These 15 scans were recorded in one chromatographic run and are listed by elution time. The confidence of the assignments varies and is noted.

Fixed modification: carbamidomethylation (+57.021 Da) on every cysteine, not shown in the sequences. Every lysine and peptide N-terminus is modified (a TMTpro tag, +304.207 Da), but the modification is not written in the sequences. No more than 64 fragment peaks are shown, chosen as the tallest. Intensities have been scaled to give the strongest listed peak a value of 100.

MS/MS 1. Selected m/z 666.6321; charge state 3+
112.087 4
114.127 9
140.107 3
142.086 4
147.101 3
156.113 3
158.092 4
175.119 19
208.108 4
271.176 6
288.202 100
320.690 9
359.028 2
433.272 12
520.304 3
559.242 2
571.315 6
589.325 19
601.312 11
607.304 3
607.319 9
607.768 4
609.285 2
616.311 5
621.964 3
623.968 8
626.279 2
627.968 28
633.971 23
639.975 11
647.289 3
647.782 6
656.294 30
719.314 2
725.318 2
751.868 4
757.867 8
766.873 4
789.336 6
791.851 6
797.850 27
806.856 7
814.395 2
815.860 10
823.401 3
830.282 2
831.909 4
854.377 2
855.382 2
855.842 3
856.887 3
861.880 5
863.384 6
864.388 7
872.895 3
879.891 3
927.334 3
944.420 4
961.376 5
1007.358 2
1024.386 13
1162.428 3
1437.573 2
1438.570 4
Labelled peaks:
m/z 112.087: imm. R-NH3
m/z 158.092: y(1)-NH3
m/z 175.119: y(1)
m/z 271.176: y(2)-NH3
m/z 288.202: y(2)
m/z 433.272: b(1)
m/z 520.304: b(2)
m/z 559.242: y(8)++
m/z 589.325: b(3)-H3PO4
m/z 607.768: y(9)++
m/z 633.971: precursor-H3PO4+++
m/z 647.289: y(10)-H2O++
m/z 647.782: y(10)-NH3++
m/z 656.294: y(10)++
m/z 806.856: b(11)-H3PO4++
m/z 855.842: b(11)++
m/z 864.388: b(5)-NH3
m/z 961.376: y(7)
Putative peptide: QSS[Phospho]PPRNNY[Phospho]SDLR
Probability correct: 95%
Close rivals: none
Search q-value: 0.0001
Protein: Uncharacterized protein C6orf132 (C6orf132, Q5T0Z8)
Location: 1009-1021

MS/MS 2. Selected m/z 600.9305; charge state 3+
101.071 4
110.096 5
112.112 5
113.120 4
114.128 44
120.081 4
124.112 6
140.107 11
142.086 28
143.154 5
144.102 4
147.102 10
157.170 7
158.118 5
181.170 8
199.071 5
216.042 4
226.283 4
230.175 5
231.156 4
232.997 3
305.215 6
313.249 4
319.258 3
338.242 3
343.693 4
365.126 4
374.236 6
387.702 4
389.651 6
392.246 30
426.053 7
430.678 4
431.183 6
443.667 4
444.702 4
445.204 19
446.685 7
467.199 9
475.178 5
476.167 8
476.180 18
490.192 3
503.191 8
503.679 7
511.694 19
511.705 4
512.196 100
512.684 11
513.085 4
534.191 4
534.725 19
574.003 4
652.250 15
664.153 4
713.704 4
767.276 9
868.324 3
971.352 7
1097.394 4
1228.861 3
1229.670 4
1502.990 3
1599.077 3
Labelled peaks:
m/z 101.071: imm. Q
m/z 120.081: imm. F
m/z 216.042: imm. Y(ph)
m/z 305.215: intact tag
m/z 392.246: b(1)
m/z 652.250: y(4)
m/z 767.276: y(5)
m/z 868.324: y(6)
m/z 1097.394: y(8)
Putative peptide: SPSQDNTDSY[Phospho]FR
Probability correct: 90%
Close rivals: none
Protein: Ras GTPase-activating protein nGAP (RASAL2, Q9UJF2)
Location: 663-674

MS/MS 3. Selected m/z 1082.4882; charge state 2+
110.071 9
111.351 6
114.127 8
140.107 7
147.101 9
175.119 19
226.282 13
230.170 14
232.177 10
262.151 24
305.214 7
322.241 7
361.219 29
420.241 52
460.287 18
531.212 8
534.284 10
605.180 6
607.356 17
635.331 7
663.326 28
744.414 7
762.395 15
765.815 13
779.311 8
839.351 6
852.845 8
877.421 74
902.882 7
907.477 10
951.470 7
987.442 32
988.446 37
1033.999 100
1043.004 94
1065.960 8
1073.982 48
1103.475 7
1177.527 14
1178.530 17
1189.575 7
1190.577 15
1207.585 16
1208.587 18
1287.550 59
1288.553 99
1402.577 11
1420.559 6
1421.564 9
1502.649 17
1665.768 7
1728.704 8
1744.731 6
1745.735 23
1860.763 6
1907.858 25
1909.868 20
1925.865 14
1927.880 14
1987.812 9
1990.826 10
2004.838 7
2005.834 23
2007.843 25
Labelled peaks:
m/z 110.071: imm. H
m/z 175.119: y(1)
m/z 262.151: y(2)
m/z 305.214: intact tag
m/z 361.219: y(3)
m/z 420.241: b(1)
m/z 460.287: y(4)
m/z 534.284: b(2)
m/z 607.356: y(5)
m/z 635.331: a(3)
m/z 663.326: b(3)
m/z 744.414: y(6)
m/z 762.395: b(4)
m/z 779.311: b(10)++
m/z 852.845: b(11)++
m/z 877.421: b(5)
m/z 987.442: y(7)
m/z 988.446: y(7) 13C
m/z 1073.982: precursor-NH3++
m/z 1177.527: b(8)
m/z 1178.530: b(8) 13C
m/z 1287.550: y(10)
m/z 1402.577: y(11)
m/z 1420.559: b(9)
m/z 1421.564: b(9) 13C
m/z 1744.731: y(14)
Putative peptide: DNEVDGQDY[Phospho]HFVVSR
Probability correct: 99%
Close rivals: none
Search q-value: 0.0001
Protein: Disks large homolog 3 (DLG3, Q92796)
Location: 665-679

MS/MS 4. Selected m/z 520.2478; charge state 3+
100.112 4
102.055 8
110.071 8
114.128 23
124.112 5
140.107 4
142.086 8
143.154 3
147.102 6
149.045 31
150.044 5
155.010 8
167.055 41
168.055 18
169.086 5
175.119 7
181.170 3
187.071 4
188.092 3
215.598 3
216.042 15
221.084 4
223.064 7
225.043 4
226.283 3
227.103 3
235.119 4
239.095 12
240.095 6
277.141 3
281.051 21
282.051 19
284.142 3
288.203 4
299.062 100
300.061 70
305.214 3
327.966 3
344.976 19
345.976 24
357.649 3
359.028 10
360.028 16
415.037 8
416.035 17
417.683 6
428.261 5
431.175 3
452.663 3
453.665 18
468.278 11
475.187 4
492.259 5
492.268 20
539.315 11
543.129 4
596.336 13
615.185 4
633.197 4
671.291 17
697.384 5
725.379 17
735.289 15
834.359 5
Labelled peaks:
m/z 102.055: imm. E
m/z 175.119: y(1)
m/z 216.042: imm. Y(ph)
m/z 288.203: y(2)
m/z 305.214: intact tag
m/z 417.683: y(6)++
m/z 428.261: y(4)-CH4SO
m/z 468.278: b(1)
m/z 492.259: y(4)
m/z 539.315: b(2)
m/z 596.336: b(3)
m/z 671.291: y(5)-CH4SO
m/z 697.384: a(4)
m/z 725.379: b(4)
m/z 735.289: y(5)
m/z 834.359: y(6)
Putative peptide: YAGEVY[Phospho]GM[Oxidation]IR
Probability correct: 90%
Close rivals: none
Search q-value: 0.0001
Protein: Phosphatidylinositol 4-kinase alpha (PI4KA, P42356)
Location: 1149-1158

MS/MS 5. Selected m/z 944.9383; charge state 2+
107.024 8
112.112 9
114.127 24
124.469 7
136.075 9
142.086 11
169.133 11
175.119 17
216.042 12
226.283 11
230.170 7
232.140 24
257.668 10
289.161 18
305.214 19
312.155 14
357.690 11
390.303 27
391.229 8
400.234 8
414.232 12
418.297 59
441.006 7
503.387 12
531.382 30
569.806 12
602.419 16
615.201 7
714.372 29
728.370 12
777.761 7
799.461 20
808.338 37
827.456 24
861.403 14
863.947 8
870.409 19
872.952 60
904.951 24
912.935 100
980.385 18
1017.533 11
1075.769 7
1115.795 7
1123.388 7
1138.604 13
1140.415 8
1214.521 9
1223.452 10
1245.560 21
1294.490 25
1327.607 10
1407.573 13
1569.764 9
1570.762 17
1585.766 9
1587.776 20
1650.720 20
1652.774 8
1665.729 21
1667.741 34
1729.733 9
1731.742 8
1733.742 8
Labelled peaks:
m/z 136.075: imm. Y
m/z 175.119: y(1)
m/z 216.042: imm. Y(ph)
m/z 232.140: y(2)
m/z 289.161: y(3)
m/z 305.214: intact tag
m/z 390.303: a(1)
m/z 418.297: b(1)
m/z 503.387: a(2)
m/z 531.382: b(2)
m/z 602.419: b(3)
m/z 808.338: y(6)
m/z 912.935: precursor-CH4SO++
m/z 980.385: y(8)
m/z 1017.533: b(7)-CH4SO
m/z 1123.388: y(9)-NH3
m/z 1140.415: y(9)
m/z 1223.452: y(10)-CH4SO
m/z 1294.490: y(11)-CH4SO
m/z 1407.573: y(12)-CH4SO
Putative peptide: IIAM[Oxidation]CGDYY[Phospho]IGGR
Probability correct: 55%
Close rivals: IIAM[Oxidation]CGDY[Phospho]YIGGR 45%
Protein: Ras GTPase-activating protein 1 (RASA1, P20936)
Location: 232-244

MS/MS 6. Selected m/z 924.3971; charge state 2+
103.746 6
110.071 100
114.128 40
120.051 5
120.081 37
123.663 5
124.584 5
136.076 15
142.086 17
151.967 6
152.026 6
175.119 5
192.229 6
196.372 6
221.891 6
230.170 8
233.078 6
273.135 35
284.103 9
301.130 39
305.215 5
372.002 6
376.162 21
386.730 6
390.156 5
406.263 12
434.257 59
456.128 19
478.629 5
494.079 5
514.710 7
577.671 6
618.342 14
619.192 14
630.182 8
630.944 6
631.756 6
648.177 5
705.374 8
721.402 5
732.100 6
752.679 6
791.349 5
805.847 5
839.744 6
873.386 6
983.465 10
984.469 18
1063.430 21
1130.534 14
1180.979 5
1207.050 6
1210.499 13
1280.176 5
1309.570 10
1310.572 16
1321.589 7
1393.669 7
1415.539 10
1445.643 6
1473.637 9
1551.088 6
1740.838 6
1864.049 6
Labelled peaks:
m/z 110.071: imm. H
m/z 120.081: imm. F
m/z 136.076: imm. Y
m/z 305.215: intact tag
m/z 376.162: y(3)
m/z 406.263: a(1)
m/z 434.257: b(1)
m/z 618.342: b(3)
m/z 630.182: internal-PSSY[Phospho]D
m/z 705.374: b(4)
m/z 1063.430: b(6)
m/z 1210.499: b(7)
m/z 1309.570: b(8)
m/z 1310.572: b(8) 13C
Putative peptide: EPSSY[Phospho]DFVYHYG
Probability correct: 50%
Close rivals: EPSSYDFVYHY[Phospho]G 25%; EPSSYDFVY[Phospho]HYG 25%
Protein: Engulfment and cell motility protein 2 (ELMO2, Q96JJ3)
Location: 709-720

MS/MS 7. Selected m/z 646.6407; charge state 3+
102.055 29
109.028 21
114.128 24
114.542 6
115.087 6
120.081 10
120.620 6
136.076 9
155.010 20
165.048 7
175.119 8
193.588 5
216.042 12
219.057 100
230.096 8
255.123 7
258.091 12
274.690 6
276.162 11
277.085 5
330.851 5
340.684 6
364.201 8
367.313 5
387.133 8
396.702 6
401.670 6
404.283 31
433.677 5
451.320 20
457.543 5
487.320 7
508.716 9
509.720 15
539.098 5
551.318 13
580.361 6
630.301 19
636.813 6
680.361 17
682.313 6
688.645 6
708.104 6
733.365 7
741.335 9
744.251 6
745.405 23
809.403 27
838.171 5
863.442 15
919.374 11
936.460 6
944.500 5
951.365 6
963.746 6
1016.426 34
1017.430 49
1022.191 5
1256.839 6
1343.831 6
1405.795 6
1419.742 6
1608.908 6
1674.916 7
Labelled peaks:
m/z 102.055: imm. E
m/z 136.076: imm. Y
m/z 175.119: y(1)
m/z 216.042: imm. Y(ph)
m/z 387.133: internal-PCE
m/z 404.283: b(1)
m/z 487.320: b(2)-CH4SO
m/z 508.716: y(7)++
m/z 551.318: b(2)
m/z 630.301: y(4)
m/z 680.361: b(3)
m/z 741.335: y(5)-H2O
m/z 745.405: b(4)-CH4SO
m/z 809.403: b(4)
m/z 919.374: y(6)
m/z 1016.426: y(7)
Putative peptide: VM[Oxidation]EEIPCEIY[Phospho]VR
Probability correct: 99%
Close rivals: none
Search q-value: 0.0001
Protein: Neuropilin and tolloid-like protein 2 (NETO2, Q8NC67)
Location: 500-511

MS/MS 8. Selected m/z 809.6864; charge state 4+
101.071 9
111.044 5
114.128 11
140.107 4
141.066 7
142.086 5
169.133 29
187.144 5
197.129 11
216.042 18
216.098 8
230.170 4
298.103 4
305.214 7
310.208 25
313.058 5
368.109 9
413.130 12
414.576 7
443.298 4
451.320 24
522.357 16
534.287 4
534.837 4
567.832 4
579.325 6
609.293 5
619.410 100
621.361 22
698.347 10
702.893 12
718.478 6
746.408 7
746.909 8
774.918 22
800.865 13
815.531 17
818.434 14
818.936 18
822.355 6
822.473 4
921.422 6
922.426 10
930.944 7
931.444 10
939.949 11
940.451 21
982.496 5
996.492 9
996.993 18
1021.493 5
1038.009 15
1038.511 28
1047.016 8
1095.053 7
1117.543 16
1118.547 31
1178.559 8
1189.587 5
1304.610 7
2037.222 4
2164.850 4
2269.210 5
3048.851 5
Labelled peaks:
m/z 101.071: imm. Q
m/z 169.133: internal-PV-CO
m/z 197.129: internal-PV
m/z 216.042: imm. Y(ph)
m/z 216.098: internal-SQ
m/z 305.214: intact tag
m/z 310.208: y(3)++
m/z 451.320: y(1)
m/z 522.357: y(2)
m/z 619.410: y(3)
m/z 621.361: b(6)++
m/z 702.893: b(7)++
m/z 718.478: y(4)
m/z 746.408: b(8)++
m/z 746.909: b(8)++ 13C
m/z 774.918: b(9)++
m/z 815.531: y(5)
m/z 818.434: b(10)++
m/z 818.936: b(10)++ 13C
m/z 930.944: b(11)-H2O++
m/z 931.444: b(11)-NH3++
m/z 939.949: b(11)++
m/z 940.451: b(11)++ 13C
m/z 996.492: b(12)++
m/z 996.993: b(12)++ 13C
m/z 1038.009: b(13)-H2O++
m/z 1038.511: b(13)-NH3++
m/z 1047.016: b(13)++
m/z 1095.053: b(14)-NH3++
Putative peptide: FKANGDYSGSY[Phospho]LTLSQPVPAK
Probability correct: 99%
Close rivals: none
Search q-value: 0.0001
Protein: Pleckstrin homology-like domain family B member 2 (PHLDB2, Q86SQ0)
Location: 49-69

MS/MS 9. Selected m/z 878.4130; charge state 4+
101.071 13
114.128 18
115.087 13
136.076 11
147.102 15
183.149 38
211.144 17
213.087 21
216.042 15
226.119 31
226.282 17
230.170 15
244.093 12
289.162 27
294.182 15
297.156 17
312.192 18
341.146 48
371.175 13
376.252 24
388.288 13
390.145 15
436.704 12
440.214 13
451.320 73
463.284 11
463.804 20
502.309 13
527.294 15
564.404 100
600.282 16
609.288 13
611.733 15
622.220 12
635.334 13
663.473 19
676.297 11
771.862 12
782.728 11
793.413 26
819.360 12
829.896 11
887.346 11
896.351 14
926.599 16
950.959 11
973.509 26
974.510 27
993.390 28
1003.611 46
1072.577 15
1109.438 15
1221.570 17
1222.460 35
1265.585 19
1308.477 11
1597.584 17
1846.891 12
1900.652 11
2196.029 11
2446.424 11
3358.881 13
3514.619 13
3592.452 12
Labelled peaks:
m/z 101.071: imm. Q
m/z 136.076: imm. Y
m/z 216.042: imm. Y(ph)
m/z 294.182: internal-PIT-H2O
m/z 312.192: internal-PIT
m/z 341.146: internal-QPD
m/z 371.175: internal-PLC
m/z 376.252: b(1)
m/z 390.145: internal-CTQ
m/z 440.214: internal-PDQV
m/z 451.320: y(1)
m/z 463.284: b(2)
m/z 502.309: y(6)++
m/z 564.404: y(2)
m/z 600.282: internal-PLCTQ
m/z 635.334: b(4)
m/z 663.473: y(3)
m/z 993.390: b(6)
m/z 1003.611: y(6)
m/z 1222.460: b(8)
m/z 1597.584: b(11)
Putative peptide: ASGDY[Phospho]DNDCTNPITPLCTQPDQVIK
Probability correct: 90%
Close rivals: none
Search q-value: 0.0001
Protein: WD repeat-containing protein 48 (WDR48, Q8TAF3)
Location: 334-358

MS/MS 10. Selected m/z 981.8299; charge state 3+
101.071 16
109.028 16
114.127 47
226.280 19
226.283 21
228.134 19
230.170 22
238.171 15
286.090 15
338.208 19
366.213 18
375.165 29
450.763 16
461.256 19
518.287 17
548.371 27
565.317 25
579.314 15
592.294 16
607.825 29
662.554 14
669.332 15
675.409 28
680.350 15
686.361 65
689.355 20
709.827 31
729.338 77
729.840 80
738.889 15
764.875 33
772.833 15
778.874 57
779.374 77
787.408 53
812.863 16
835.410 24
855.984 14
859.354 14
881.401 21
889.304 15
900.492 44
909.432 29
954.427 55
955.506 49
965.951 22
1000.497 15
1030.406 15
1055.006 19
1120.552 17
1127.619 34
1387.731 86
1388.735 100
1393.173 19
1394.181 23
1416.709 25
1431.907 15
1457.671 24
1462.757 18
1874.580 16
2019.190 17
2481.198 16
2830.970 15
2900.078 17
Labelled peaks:
m/z 101.071: imm. Q
m/z 338.208: b(3)++
m/z 375.165: internal-PYN
m/z 450.763: b(6)++
m/z 579.314: b(8)++
m/z 607.825: b(9)++
m/z 669.332: y(6)-NH3
m/z 675.409: b(3)
m/z 686.361: y(6)
m/z 729.338: b(10)++
m/z 729.840: b(10)++ 13C
m/z 778.874: b(11)++
m/z 779.374: b(11)++ 13C
m/z 787.408: y(7)
m/z 900.492: y(8)
m/z 965.951: b(14)++
m/z 1120.552: b(17)-H2O++
m/z 1127.619: y(10)
m/z 1387.731: y(12)
m/z 1388.735: y(12) 13C
m/z 1457.671: b(10)
Putative peptide: VRDPAGQEGY[Phospho]VPYNILTPYPGPR
Probability correct: 99%
Close rivals: none
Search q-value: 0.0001
Protein: Epidermal growth factor receptor kinase substrate 8-like protein 1 (EPS8L1, Q8TE68)
Location: 517-539

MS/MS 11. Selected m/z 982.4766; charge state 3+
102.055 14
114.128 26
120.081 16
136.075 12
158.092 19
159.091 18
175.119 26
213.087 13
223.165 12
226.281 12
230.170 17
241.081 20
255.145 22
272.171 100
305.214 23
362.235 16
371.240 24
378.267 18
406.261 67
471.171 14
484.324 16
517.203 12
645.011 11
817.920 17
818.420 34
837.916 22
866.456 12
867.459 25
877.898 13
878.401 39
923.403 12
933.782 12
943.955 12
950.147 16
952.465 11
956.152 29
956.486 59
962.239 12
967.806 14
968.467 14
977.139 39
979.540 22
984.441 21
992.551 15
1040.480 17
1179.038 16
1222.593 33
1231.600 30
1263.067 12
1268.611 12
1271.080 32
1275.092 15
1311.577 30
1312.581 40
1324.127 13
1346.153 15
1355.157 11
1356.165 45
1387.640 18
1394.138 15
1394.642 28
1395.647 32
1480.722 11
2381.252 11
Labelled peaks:
m/z 102.055: imm. E
m/z 120.081: imm. F
m/z 136.075: imm. Y
m/z 158.092: y(1)-NH3
m/z 175.119: y(1)
m/z 255.145: y(2)-NH3
m/z 272.171: y(2)
m/z 305.214: intact tag
m/z 371.240: y(3)
m/z 378.267: a(1)
m/z 406.261: b(1)
m/z 484.324: y(4)
m/z 817.920: b(12)++
m/z 866.456: b(5)
m/z 877.898: y(14)++
m/z 956.486: b(15)-H2O++
m/z 979.540: b(6)
m/z 1040.480: y(17)++
m/z 1311.577: y(10)
m/z 1312.581: y(10) 13C
Putative peptide: TPSFELPDASERPPTY[Phospho]CELVPR
Probability correct: 80%
Close rivals: TPSFELPDASERPPT[Phospho]YCELVPR 10%
Protein: SH2 domain-containing protein 3A (SH2D3A, Q9BRG2)
Location: 216-237

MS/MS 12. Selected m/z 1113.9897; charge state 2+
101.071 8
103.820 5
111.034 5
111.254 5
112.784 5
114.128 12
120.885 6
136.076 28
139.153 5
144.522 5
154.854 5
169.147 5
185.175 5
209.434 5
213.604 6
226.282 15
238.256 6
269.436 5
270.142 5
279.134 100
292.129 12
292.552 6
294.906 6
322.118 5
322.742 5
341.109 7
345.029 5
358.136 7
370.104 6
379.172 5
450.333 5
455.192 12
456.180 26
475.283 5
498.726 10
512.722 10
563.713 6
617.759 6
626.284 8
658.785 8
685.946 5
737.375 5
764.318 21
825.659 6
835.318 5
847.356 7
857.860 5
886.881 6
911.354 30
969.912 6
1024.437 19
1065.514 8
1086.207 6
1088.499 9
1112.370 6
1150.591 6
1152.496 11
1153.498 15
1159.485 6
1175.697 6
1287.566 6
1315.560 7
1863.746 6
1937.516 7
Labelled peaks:
m/z 101.071: imm. Q
m/z 136.076: imm. Y
m/z 279.134: y(2)
m/z 358.136: internal-QND
m/z 455.192: internal-QYY
m/z 764.318: b(3)
m/z 847.356: b(4)-CH4SO
m/z 911.354: b(4)
m/z 1024.437: b(5)
m/z 1088.499: b(6)-CH4SO
m/z 1152.496: b(6)
m/z 1153.498: b(6) 13C
m/z 1287.566: a(7)
m/z 1315.560: b(7)
Putative peptide: TY[Phospho]DM[Oxidation]IQYYQNDIPY
Probability correct: 90%
Close rivals: none
Protein: Phosphatidylinositol 4-kinase alpha (PI4KA, P42356)
Location: 2089-2102

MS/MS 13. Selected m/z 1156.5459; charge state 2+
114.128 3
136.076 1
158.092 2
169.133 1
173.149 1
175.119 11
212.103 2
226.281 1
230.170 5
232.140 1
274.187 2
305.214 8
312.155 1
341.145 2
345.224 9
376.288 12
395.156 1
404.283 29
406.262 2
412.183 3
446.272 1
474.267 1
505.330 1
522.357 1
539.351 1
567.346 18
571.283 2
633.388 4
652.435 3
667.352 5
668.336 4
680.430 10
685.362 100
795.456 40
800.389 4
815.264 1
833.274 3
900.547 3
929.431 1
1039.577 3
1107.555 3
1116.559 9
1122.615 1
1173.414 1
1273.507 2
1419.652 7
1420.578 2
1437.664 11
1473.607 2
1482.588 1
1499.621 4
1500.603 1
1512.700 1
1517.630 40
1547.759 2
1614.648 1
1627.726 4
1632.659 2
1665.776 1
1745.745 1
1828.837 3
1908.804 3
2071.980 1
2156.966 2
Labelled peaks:
m/z 136.076: imm. Y
m/z 158.092: y(1)-NH3
m/z 175.119: y(1)
m/z 212.103: internal-PN
m/z 274.187: y(2)
m/z 305.214: intact tag
m/z 341.145: internal-PNE
m/z 345.224: y(3)
m/z 376.288: a(1)
m/z 404.283: b(1)
m/z 412.183: internal-PNEA
m/z 474.267: y(4)
m/z 539.351: a(2)
m/z 567.346: b(2)
m/z 571.283: y(5)-NH3
m/z 652.435: a(3)
m/z 667.352: y(6)-H2O
m/z 668.336: y(6)-NH3
m/z 680.430: b(3)
m/z 685.362: y(6)
m/z 795.456: b(4)
m/z 800.389: y(7)
m/z 833.274: internal-PFTY[Phospho]ED
m/z 929.431: y(8)
m/z 1039.577: b(6)
m/z 1107.555: precursor-H3PO4++
m/z 1122.615: b(7)-H2O
m/z 1273.507: y(10)
m/z 1420.578: y(11)
m/z 1499.621: y(12)-H2O
m/z 1500.603: y(12)-NH3
m/z 1512.700: b(9)
m/z 1517.630: y(12)
m/z 1614.648: y(13)-H2O
m/z 1627.726: b(10)
m/z 1632.659: y(13)
m/z 1745.745: y(14)
m/z 1908.804: y(15)
Putative peptide: VYIDPFTY[Phospho]EDPNEAVR
Probability correct: 99%
Close rivals: none

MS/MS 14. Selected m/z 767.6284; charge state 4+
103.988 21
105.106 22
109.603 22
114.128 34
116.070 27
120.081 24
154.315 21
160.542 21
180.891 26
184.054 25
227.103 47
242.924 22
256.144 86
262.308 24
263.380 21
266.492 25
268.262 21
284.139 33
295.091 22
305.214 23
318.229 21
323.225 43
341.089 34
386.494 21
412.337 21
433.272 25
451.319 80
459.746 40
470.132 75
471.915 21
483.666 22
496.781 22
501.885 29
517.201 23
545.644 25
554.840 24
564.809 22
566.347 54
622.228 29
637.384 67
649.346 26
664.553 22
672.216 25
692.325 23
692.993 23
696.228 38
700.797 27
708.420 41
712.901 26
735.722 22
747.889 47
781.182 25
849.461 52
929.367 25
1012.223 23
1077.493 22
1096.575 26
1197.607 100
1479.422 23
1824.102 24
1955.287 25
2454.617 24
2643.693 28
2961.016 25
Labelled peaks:
m/z 120.081: imm. F
m/z 305.214: intact tag
m/z 433.272: b(1)
m/z 451.319: y(1)
m/z 470.132: internal-PY[Phospho]E
m/z 566.347: y(2)
m/z 637.384: y(3)
m/z 649.346: b(3)
m/z 696.228: internal-PY[Phospho]EPE
m/z 708.420: y(4)
m/z 849.461: b(5)
m/z 1197.607: b(8)
Putative peptide: QESTVSFNPY[Phospho]EPELAPWAADK
Probability correct: 90%
Close rivals: none
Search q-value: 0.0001
Protein: Tyrosine-protein kinase SYK (SYK, P43405)
Location: 314-334

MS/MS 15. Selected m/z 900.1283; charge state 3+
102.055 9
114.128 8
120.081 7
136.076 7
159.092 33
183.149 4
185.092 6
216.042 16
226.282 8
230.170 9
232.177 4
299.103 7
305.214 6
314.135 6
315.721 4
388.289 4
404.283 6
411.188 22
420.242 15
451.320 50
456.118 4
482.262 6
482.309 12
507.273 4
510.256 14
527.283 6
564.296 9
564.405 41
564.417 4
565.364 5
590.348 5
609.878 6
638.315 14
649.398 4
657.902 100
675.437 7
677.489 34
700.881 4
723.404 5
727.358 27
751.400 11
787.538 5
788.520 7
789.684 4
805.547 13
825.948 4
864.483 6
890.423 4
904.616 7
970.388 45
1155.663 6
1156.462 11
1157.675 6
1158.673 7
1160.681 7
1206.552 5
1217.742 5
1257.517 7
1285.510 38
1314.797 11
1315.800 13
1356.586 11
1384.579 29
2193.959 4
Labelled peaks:
m/z 102.055: imm. E
m/z 136.076: imm. Y
m/z 159.092: imm. W
m/z 185.092: internal-PS
m/z 216.042: imm. Y(ph)
m/z 305.214: intact tag
m/z 314.135: internal-PSE
m/z 411.188: internal-PPSE
m/z 420.242: b(1)
m/z 451.320: y(1)
m/z 507.273: b(2)
m/z 510.256: internal-PPSEV
m/z 564.296: b(3)
m/z 564.405: y(2)
m/z 638.315: internal-PPSEVQ
m/z 657.902: y(9)++
m/z 677.489: y(3)
m/z 727.358: b(4)
m/z 787.538: y(4)-H2O
m/z 788.520: y(4)-NH3
m/z 805.547: y(4)
m/z 904.616: y(5)
m/z 970.388: b(5)
m/z 1156.462: b(6)
m/z 1217.742: y(8)
m/z 1257.517: a(7)
m/z 1285.510: b(7)
m/z 1314.797: y(9)
m/z 1315.800: y(9) 13C
m/z 1356.586: a(8)
m/z 1384.579: b(8)
Putative peptide: DSGYY[Phospho]WEVPPSEVQLLK
Probability correct: 98%
Close rivals: none
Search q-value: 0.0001
Protein: Serine/threonine-protein kinase A-Raf (ARAF, P10398)
Location: 298-314

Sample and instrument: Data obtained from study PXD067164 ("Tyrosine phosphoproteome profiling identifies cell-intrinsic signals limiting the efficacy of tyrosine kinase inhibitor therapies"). Sample from Homo sapiens. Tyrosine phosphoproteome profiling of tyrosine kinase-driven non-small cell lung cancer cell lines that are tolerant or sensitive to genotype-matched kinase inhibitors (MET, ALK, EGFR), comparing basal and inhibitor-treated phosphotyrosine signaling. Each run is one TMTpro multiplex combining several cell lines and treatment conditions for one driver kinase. Urea lysis, reduction/alkylation, trypsin digestion, C18 desalting, TMTpro labelling and pooling, anti-phosphotyrosine (4G10, PT-66) immunoprecipitation plus Fe-NTA enrichment; 140-min C18 nanoLC gradient, DDA on Orbitrap Exploris 480. Experimental condition: material: cultured cancer cells; medium: RPMI-1640 with 10% FBS; extract: phosphotyrosine peptide immunoprecipitation then Fe-NTA enrichment. Digestion protease: trypsin. The spectra come from Orbitrap Exploris 480, and fragmentation was by HCD.